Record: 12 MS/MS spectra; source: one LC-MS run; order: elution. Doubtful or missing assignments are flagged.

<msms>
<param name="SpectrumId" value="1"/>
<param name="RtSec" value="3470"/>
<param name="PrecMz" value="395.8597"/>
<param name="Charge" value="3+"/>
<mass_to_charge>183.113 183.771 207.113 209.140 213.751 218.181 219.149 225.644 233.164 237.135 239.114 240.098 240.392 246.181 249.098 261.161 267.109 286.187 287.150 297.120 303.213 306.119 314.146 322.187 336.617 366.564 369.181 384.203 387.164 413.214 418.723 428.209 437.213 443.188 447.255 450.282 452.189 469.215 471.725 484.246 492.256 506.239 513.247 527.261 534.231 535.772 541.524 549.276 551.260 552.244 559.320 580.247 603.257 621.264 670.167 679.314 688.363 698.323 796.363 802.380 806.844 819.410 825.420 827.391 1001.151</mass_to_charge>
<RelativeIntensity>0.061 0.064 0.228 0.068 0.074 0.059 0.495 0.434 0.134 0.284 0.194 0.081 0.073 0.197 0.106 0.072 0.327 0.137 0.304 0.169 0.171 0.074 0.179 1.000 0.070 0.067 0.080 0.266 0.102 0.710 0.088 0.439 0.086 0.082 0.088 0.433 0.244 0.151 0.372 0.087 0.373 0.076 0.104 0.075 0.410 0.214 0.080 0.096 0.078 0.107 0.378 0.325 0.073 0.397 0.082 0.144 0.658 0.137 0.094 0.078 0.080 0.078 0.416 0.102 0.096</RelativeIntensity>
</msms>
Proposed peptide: DSFRDDFRK
Probability: 99%
Precursor mass error: -0.1 ppm
Residues the ladder does not order: R8-K9
Annotated peaks: y3^2 at 225.644, y2-NH3 at 286.187, y2 at 303.213, y6^2 at 418.723, y3 at 450.282, y7^2 at 492.256, b4 at 506.239, y8-NH3^2 at 527.261, y8^2 at 535.772, b5-H2O at 603.257, b5 at 621.264, y6-NH3 at 819.410

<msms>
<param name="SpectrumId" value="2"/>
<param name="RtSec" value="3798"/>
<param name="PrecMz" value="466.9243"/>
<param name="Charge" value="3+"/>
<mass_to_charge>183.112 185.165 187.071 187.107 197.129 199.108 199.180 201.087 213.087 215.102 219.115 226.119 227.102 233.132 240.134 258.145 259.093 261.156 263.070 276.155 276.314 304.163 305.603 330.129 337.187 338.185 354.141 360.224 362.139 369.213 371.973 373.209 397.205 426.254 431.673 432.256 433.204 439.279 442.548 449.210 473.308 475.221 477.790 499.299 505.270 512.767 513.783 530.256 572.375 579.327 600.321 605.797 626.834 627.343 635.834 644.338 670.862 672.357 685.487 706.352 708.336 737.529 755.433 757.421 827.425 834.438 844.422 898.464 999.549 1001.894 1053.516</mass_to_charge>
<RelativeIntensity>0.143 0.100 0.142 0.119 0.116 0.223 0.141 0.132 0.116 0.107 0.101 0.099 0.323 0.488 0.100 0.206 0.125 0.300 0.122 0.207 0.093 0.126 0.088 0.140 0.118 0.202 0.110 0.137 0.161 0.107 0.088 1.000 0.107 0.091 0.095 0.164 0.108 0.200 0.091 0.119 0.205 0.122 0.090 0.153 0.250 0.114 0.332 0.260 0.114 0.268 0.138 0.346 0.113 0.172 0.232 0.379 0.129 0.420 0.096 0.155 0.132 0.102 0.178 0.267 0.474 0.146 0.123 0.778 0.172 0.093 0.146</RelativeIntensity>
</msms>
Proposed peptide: KAAEEILRDPEK
Probability: 99%
Precursor mass error: -0.3 ppm
Residues the ladder does not order: A3-E4, E5-I6, R8-D9
Annotated peaks: b2-NH3 at 183.112, y3^2 at 187.107, y2-H2O at 258.145, y2 at 276.155, int(AEE) at 330.129, b7-H2O^2 at 369.213, y3 at 373.209, b9-NH3^2 at 505.270, b9^2 at 513.783, y10^2 at 600.321, b11^2 at 626.834, y11^2 at 635.834, y5 at 644.338, b7 at 755.433, y6 at 757.421, y8 at 999.549
Probable co-eluting peptide: VDM[+15.9949]VLVNK (2+, m/z 467.26): b2 at 215.102, y2 at 261.156, y3 at 360.224, b3 at 362.139, y4 at 473.308, y5 at 572.375, y7 at 834.438

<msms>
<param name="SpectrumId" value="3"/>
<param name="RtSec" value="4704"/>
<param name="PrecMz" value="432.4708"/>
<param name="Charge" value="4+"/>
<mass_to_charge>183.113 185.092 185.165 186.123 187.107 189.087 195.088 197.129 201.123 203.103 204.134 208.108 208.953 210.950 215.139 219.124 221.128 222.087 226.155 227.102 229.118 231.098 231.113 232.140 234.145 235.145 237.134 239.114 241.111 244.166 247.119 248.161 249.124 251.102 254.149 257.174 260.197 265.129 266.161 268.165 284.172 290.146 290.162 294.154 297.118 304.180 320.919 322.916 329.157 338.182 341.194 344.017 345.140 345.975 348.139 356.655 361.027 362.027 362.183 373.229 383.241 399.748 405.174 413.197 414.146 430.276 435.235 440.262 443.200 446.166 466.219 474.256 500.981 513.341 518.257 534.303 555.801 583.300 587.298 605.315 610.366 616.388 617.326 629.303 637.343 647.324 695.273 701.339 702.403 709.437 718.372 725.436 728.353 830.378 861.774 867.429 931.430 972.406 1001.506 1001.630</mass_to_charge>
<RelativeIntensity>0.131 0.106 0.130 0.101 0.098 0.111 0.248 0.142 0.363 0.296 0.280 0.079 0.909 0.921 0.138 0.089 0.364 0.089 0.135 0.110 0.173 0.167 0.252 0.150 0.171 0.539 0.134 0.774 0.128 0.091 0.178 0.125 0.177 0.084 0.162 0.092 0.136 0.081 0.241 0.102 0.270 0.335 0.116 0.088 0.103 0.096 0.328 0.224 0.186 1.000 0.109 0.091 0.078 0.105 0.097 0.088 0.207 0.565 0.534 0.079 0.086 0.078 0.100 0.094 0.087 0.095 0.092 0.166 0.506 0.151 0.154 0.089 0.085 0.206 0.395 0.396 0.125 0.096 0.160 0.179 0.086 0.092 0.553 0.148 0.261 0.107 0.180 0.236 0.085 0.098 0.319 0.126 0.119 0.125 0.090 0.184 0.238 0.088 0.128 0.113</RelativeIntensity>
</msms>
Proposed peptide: THVPVYVTENM[+15.9949]VGHK
Probability: 99%
Precursor mass error: +1.9 ppm
Residues the ladder does not order: T1-H2, Y6-V7, H14-K15
Annotated peaks: b2 at 239.114, y2-H2O at 266.161, y2 at 284.172, y5^2 at 294.154, b3 at 338.182, y3 at 341.194, b4 at 435.235, y4 at 440.262, y8^2 at 466.219, b5 at 534.303, y5 at 587.298, y6-CH4SO at 637.343, y6 at 701.339, y7 at 830.378, y8-CH4SO at 867.429, y8 at 931.430
Probable co-eluting peptide: FTVLDDR (2+, m/z 433.22): b2 at 249.124, y2 at 290.146, y3 at 405.174, y4 at 518.257, y5 at 617.326, y6 at 718.372

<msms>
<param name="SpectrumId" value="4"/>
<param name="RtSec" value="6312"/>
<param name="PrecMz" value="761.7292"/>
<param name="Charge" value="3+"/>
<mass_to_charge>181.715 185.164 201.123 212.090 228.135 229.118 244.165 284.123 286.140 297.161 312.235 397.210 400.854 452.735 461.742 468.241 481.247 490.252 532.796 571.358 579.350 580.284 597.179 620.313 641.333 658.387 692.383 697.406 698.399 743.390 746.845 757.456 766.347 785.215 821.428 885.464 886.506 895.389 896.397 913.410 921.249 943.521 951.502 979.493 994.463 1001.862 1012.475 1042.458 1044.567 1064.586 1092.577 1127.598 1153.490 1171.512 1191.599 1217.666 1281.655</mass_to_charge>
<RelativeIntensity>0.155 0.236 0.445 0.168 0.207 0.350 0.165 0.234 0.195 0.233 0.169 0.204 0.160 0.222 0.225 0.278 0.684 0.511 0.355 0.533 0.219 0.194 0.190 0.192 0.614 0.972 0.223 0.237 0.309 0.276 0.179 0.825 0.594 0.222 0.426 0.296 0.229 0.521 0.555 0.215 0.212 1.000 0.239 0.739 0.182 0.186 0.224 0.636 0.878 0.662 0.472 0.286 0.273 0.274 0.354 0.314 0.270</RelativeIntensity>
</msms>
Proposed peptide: LREHGVETGIM[+15.9949]TGEVSPSIVR
Probability: 99%
Precursor mass error: -1.4 ppm
Residues the ladder does not order: L1-G5, P17-R21
Annotated peaks: int(SI) at 201.123, int(VE) at 229.118, int(GVE) at 286.140, b5^2 at 297.161, b8-H2O^2 at 452.735, b8^2 at 461.742, b9-H2O^2 at 481.247, b9^2 at 490.252, y5 at 571.358, b11^2 at 620.313, y6 at 658.387, b6 at 692.383, y7 at 757.456, b7 at 821.428, y8 at 886.506, y9 at 943.521, a9 at 951.502, b9 at 979.493, y10 at 1044.567, a10 at 1064.586, b10 at 1092.577, y11 at 1191.599

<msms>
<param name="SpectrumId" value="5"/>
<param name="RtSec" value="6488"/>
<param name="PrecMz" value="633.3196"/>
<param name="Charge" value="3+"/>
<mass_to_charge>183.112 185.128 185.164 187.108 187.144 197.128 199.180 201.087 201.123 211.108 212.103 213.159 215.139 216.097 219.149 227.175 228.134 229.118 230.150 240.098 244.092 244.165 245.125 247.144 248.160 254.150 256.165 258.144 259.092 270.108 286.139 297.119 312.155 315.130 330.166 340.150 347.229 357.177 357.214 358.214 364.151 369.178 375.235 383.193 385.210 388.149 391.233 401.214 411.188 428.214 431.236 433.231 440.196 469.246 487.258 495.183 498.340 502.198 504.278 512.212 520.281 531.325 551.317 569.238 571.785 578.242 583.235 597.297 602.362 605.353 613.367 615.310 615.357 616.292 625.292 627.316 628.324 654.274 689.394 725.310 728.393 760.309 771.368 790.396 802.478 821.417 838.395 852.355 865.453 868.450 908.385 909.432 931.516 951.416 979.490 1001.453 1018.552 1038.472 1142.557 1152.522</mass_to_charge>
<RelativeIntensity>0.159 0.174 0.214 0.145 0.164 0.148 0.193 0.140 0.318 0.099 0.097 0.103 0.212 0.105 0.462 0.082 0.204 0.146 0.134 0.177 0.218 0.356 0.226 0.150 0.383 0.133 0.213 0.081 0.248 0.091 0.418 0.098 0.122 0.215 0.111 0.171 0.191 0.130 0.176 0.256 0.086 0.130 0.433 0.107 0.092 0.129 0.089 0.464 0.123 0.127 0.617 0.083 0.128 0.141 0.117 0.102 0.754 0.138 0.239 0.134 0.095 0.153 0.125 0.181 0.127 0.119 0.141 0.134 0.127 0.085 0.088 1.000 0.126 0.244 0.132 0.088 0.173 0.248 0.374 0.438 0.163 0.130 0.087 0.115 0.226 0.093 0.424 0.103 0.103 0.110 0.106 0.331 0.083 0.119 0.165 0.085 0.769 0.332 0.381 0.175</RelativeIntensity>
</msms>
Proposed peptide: QGAGDTLIYNHDDPILR
Probability: 90%
Precursor mass error: +2.1 ppm
Residues the ladder does not order: Q1-A3, G4-L7, P14-R17
Annotated peaks: b3-NH3 at 240.098, b4-NH3 at 297.119, y7^2 at 433.231, y4 at 498.340, b6-H2O at 512.212, y9^2 at 571.785, y5 at 613.367, b7-H2O at 625.292, precursor-H2O^3 at 627.316, y10^2 at 628.324, y6 at 728.393, y14^2 at 821.417, y7 at 865.453, y8 at 979.490, y9 at 1142.557

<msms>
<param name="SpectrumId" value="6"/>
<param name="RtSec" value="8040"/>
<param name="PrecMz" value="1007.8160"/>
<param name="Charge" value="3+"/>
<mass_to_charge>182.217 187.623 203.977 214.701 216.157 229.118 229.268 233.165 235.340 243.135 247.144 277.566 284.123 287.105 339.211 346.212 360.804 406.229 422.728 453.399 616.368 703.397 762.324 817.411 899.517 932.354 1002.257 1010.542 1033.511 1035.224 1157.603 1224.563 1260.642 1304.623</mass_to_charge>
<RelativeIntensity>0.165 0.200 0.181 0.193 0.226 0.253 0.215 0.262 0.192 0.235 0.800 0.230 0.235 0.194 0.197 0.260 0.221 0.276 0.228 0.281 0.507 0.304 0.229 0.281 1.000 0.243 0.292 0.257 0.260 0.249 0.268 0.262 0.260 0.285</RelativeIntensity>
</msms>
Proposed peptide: LVHQYM[+15.9949]NTM[+15.9949]NGPADFLEEPVSPITGTK
Probability: 60%
Other contenders: anything else [40%]
Annotated peaks: int(PAD) at 284.123, y4 at 406.229, y6 at 616.368, y7 at 703.397, y9 at 899.517, y10-H2O at 1010.542, y11 at 1157.603

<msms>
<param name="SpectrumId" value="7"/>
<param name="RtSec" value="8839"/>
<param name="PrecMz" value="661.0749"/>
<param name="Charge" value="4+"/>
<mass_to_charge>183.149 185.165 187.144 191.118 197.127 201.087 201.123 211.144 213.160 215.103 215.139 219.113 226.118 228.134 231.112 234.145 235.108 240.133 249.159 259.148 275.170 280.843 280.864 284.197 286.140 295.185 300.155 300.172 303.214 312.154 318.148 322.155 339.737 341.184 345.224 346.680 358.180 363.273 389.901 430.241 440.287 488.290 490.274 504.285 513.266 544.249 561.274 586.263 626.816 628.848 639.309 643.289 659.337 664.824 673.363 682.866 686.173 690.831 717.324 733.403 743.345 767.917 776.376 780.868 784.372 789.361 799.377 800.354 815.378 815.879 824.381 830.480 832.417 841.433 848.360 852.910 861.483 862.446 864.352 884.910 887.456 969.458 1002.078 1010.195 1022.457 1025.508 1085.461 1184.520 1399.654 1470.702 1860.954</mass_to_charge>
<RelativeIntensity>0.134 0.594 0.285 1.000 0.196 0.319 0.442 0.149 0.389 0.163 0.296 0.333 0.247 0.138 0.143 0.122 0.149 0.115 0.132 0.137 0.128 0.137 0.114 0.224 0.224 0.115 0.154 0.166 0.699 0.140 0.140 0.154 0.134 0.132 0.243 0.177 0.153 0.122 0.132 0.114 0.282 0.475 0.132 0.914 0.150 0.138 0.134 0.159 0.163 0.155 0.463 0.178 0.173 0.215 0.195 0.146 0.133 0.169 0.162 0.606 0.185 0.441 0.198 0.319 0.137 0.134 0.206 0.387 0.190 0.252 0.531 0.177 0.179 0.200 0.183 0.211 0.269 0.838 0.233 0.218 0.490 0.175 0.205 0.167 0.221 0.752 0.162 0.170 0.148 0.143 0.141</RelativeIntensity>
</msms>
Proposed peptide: AFTVGEVHYNVGNDLYEAMLDKR
Probability: 90%
Precursor mass error: +2.4 ppm
Residues the ladder does not order: A1-F2, T3-V7, H8-L15, A18-D21, K22-R23
Annotated peaks: a2 at 191.118, b2 at 219.113, int(VGE) at 286.140, y2 at 303.214, y6 at 733.403, b14-H2O^2 at 743.345, y7 at 862.446, y16^2 at 969.458, y8 at 1025.508

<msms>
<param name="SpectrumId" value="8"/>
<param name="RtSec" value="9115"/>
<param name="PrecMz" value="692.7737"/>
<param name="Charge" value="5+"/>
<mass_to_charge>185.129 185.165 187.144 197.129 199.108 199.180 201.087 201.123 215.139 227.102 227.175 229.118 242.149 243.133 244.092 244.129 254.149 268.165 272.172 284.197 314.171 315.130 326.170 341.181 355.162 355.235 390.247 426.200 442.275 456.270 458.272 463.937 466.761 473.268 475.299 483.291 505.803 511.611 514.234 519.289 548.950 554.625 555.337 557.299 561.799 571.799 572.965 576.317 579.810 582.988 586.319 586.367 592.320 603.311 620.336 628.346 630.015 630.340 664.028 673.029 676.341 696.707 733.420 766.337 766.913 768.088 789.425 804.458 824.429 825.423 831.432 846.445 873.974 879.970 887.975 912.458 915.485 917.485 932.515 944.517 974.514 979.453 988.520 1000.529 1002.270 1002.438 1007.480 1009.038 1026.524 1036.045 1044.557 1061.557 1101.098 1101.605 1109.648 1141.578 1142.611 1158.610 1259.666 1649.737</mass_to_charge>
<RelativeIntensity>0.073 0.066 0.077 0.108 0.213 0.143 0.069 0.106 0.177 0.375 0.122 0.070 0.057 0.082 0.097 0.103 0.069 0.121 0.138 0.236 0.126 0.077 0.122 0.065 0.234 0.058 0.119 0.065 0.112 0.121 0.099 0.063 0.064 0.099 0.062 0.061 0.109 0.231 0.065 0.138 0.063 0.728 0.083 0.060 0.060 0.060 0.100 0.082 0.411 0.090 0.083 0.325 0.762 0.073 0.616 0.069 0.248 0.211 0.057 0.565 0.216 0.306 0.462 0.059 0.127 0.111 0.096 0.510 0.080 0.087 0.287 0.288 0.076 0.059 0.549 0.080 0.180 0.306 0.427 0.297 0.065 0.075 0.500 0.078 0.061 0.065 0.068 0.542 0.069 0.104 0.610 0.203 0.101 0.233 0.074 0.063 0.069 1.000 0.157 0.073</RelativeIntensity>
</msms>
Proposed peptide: RTSIKPEVVVGNHDELLEALTPEQAITESKR
Probability: 99%
Precursor mass error: -1.4 ppm
Residues the ladder does not order: R1-I4, P6-V8, G11-H13, S29-R31
Annotated peaks: int(AL) at 185.129, int(LT-CO) at 187.144, int(LT-H2O) at 197.129, int(TP) at 199.108, int(LL-CO) at 199.180, int(EA) at 201.087, int(SI) at 201.123, int(LT) at 215.139, int(PE) at 227.102, int(LL) at 227.175, int(EV) at 229.118, int(EL) at 243.133, int(LEA) at 314.171, int(PEV) at 326.170, int(PEQ) at 355.162, int(VVVG) at 355.235, y3 at 390.247, int(PEQA) at 426.200, b8^2 at 456.270, b4 at 458.272, y8^2 at 466.761, b13^3 at 473.268, b9^2 at 505.803, b14^3 at 511.611, y4 at 519.289, b15^3 at 554.625, b10^2 at 555.337, y10^2 at 579.810, b5 at 586.367, b16^3 at 592.320, y5-NH3 at 603.311, y5 at 620.336, b17^3 at 630.015, b18^3 at 673.029, b19^3 at 696.707, y6 at 733.420, b14^2 at 766.913, b21^3 at 768.088, y7 at 804.458, b15^2 at 831.432, b16^2 at 887.975, y8-NH3 at 915.485, y8 at 932.515, b17^2 at 944.517, b18-NH3^2 at 1000.529, b18^2 at 1009.038, b19-NH3^2 at 1036.045, b19^2 at 1044.557, y9 at 1061.557, b20^2 at 1101.098, y10-NH3 at 1141.578, b21-H2O^2 at 1142.611, y10 at 1158.610, y11 at 1259.666
Probable co-eluting peptide: AVLIAAGLGAFEPR (2+, m/z 692.90): y2 at 272.172, b3 at 284.197, y6 at 676.341, y7 at 789.425, y8 at 846.445, y9 at 917.485, y10 at 988.520, y11 at 1101.605

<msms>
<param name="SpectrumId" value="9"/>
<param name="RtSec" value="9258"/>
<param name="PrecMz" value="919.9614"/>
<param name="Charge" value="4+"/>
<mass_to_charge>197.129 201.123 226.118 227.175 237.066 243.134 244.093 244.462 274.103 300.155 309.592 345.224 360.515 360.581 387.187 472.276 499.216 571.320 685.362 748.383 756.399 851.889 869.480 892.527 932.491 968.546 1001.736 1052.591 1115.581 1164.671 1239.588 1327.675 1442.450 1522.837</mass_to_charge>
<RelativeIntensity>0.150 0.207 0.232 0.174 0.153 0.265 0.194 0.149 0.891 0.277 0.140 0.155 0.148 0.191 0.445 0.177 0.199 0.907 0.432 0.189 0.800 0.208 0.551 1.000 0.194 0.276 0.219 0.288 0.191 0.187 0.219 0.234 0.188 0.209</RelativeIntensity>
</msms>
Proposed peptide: SGELLMSNKPTDNANELYIDKDIM[+15.9949]VLANPEIGR
Probability: 80%
Other contenders: SGELLM[+15.9949]SNKPTDNANELYIDKDIMVLANPEIGR [5%]
The site of the modification is ambiguous.
Annotated peaks (first sequence): int(LL) at 227.175, int(EL) at 243.134, int(NE) at 244.093, b3 at 274.103, int(GEL) at 300.155, y3 at 345.224, b4 at 387.187, int(PTDNA) at 499.216, y5 at 571.320, y6 at 685.362, y7 at 756.399, y8 at 869.480, y9 at 968.546, y10 at 1115.581, y11-CH4SO at 1164.671

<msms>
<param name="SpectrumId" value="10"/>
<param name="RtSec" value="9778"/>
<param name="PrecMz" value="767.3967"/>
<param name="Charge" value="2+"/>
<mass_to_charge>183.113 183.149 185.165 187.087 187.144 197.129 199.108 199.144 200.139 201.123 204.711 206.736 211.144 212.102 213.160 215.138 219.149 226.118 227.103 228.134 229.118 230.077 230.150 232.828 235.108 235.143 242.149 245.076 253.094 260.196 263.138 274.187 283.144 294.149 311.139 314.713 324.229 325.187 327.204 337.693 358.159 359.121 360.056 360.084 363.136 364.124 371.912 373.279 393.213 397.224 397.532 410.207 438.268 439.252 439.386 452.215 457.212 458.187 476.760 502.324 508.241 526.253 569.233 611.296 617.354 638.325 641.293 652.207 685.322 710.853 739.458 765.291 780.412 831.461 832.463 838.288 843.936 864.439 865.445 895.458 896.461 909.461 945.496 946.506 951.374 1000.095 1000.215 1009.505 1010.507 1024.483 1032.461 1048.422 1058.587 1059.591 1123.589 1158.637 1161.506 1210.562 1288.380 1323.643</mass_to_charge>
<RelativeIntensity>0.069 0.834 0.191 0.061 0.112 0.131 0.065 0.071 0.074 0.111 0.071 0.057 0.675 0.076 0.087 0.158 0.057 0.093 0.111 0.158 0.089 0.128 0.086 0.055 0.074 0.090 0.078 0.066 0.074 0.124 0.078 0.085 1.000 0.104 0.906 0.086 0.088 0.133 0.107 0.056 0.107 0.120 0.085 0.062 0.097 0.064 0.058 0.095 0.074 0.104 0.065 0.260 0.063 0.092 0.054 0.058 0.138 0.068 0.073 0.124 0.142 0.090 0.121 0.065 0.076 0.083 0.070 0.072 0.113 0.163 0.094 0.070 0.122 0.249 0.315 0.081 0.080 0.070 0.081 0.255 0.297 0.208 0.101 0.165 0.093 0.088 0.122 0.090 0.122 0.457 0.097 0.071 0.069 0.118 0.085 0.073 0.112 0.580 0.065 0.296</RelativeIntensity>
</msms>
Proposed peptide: LPLWDEYDELIK
Probability: 99%
Precursor mass error: +1.7 ppm
Residues the ladder does not order: I11-K12
Annotated peaks: a2 at 183.149, b2 at 211.144, y2 at 260.196, b3 at 324.229, int(DEL) at 358.159, y3 at 373.279, int(PLW) at 397.224, y4 at 502.324, y5 at 617.354, int(PLWDE) at 641.293, y11^2 at 710.853, y6 at 780.412, y7 at 909.461, y8 at 1024.483, b8 at 1032.461, b9 at 1161.506, y9 at 1210.562, y10 at 1323.643
Probable co-eluting peptide: FYVLNPIIDYM[+15.9949]K (2+, m/z 766.40): y2 at 294.149, b2 at 311.139, b3 at 410.207, y3 at 457.212, y5 at 685.322, y7 at 895.458, y8 at 1009.505

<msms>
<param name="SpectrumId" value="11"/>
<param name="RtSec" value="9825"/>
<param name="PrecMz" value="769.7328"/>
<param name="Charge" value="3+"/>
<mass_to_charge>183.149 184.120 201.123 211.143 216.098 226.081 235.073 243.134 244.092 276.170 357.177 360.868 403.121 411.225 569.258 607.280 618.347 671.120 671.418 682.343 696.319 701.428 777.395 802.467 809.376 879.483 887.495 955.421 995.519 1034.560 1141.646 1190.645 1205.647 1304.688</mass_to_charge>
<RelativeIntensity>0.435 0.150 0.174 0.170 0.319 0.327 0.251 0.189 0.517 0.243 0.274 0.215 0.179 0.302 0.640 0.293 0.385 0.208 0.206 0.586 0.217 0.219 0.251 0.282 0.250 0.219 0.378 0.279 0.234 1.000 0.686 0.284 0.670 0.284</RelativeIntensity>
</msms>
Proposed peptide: QDLENINFKPIEAIISSM[+15.9949]TK
Probability: 90%
Precursor mass error: -2.7 ppm
Residues the ladder does not order: Q1-D2, E4-K9, P10-I11, E12-I14, S16-K20
Annotated peaks: a2 at 216.098, b2-H2O at 226.081, b2 at 244.092, b3 at 357.177, int(PIEA) at 411.225, y5 at 569.258, y6-CH4SO at 618.347, y6 at 682.343, b6-NH3 at 696.319, y8-CH4SO at 802.467, b7-H2O at 809.376, y9 at 995.519, y11-CH4SO at 1141.646, y11 at 1205.647
Probable co-eluting peptide: M[+15.9949]SGGGVFTDILAAAGR (2+, m/z 769.88): b2 at 235.073, y7 at 671.418, y9 at 887.495, y10 at 1034.560, y12 at 1190.645, y14 at 1304.688

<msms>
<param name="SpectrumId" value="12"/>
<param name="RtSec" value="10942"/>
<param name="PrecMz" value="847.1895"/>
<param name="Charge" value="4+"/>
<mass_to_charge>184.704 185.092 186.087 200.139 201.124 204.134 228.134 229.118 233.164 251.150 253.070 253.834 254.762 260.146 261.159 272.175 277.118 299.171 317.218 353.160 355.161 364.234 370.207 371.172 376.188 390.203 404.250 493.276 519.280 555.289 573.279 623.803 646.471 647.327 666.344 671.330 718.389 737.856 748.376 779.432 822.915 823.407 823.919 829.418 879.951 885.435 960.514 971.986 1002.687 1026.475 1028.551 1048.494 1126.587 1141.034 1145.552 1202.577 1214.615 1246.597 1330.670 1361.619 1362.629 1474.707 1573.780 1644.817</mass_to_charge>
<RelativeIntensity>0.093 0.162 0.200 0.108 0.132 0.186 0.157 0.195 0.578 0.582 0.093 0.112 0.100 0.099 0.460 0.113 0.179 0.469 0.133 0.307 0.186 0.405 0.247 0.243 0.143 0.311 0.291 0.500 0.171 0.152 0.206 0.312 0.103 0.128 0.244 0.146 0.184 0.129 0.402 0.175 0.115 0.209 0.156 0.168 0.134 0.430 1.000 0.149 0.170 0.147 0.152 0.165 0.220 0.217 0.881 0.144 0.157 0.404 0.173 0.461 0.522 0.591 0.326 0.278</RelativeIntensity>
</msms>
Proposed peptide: LHIEPAGEIPSWLANIAVIDTPYHTLNNMR
Probability: 99%
Precursor mass error: +0.0 ppm
Residues the ladder does not order: L1-H2, P5-G7, E8-I9, P10-W12, A14-I16, L26-R30
Annotated peaks: int(PS) at 185.092, int(AN) at 186.087, int(NI-CO) at 200.139, int(ID-CO) at 201.124, int(NI) at 228.134, int(ID) at 229.118, b2 at 251.150, int(LAN) at 299.171, int(PSW-H2O) at 353.160, int(EPAG) at 355.161, b3 at 364.234, int(ANIA) at 370.207, int(PSW) at 371.172, b4 at 493.276, int(PSWLA) at 555.289, y9^2 at 573.279, y10^2 at 623.803, y5 at 647.327, b7 at 718.389, y12^2 at 737.856, y6 at 748.376, y14^2 at 822.915, b8-H2O at 829.418, y7 at 885.435, b9 at 960.514, y17^2 at 971.986, y8 at 1048.494, b11-H2O at 1126.587, y9 at 1145.552, y10 at 1246.597, b12 at 1330.670, y11 at 1361.619, y11 iso1 at 1362.629, y12 at 1474.707, y13 at 1573.780, y14 at 1644.817
Probable co-eluting peptide: IFEVM[+15.9949]VEGHWETVGMLFDSLGK (3+, m/z 847.41): y2 at 204.134, b2 at 261.159, y3 at 317.218, b3 at 390.203, y4 at 404.250, y5 at 519.280, y6 at 666.344, y7 at 779.432

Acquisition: Biological source: Chlorobaculum tepidum TLS. Sample details: material: whole cell lysate; time: 20 hours post incubation. The protease used was trypsin. MS2 fragmentation method: HCD.